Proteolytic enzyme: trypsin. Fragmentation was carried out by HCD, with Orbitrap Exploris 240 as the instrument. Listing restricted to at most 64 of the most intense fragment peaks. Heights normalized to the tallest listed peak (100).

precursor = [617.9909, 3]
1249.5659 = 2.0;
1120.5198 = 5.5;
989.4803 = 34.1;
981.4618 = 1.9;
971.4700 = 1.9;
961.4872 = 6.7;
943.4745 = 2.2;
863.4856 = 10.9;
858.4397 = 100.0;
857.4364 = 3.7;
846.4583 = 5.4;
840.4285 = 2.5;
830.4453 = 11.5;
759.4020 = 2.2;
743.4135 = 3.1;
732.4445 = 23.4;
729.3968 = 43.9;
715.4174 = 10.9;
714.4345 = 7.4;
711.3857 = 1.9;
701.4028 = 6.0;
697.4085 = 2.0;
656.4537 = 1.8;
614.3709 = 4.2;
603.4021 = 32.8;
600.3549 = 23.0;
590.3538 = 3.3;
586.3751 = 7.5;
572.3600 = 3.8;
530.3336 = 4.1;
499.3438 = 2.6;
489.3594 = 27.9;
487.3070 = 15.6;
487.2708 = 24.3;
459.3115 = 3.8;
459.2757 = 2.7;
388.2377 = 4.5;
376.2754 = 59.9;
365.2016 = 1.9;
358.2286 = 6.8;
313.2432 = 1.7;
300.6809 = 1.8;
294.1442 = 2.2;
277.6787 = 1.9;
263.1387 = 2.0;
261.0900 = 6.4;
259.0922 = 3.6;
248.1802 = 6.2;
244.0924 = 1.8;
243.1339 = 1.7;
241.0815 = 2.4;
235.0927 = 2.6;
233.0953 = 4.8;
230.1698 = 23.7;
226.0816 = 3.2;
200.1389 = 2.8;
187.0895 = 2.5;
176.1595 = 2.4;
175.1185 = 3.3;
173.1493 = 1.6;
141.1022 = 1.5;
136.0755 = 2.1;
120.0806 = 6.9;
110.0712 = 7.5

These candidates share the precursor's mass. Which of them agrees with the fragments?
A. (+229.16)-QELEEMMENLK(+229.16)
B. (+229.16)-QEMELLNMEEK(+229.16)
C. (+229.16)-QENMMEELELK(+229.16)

A, sequence (+229.16)-QELEEMMENLK(+229.16). Matched b and y ions: 13 for A, 3 for B and 4 for C.

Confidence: almost certain
Peaks accounted for:
EN-H2O internal 226.08
whole tag 230.17
EM-CO internal 233.10
EE-H2O internal 241.08
EL internal 243.13
EN internal 244.09
EE internal 259.09
EM internal 261.09
b1 358.23
y1 376.28
a2 459.28
b2 487.27
y2 489.36
a3 572.36
y3-NH3 586.38
b3 600.35
y3 603.40
a4 701.40
b4-H2O 711.39
y4-H2O 714.43
y4-NH3 715.42
b4 729.40
y4 732.44
a5 830.45
b5-H2O 840.43
y5-NH3 846.46
b5 858.44
y5 863.49
a6 961.49
b6-H2O 971.47
b6 989.48
b7 1120.52
b8 1249.57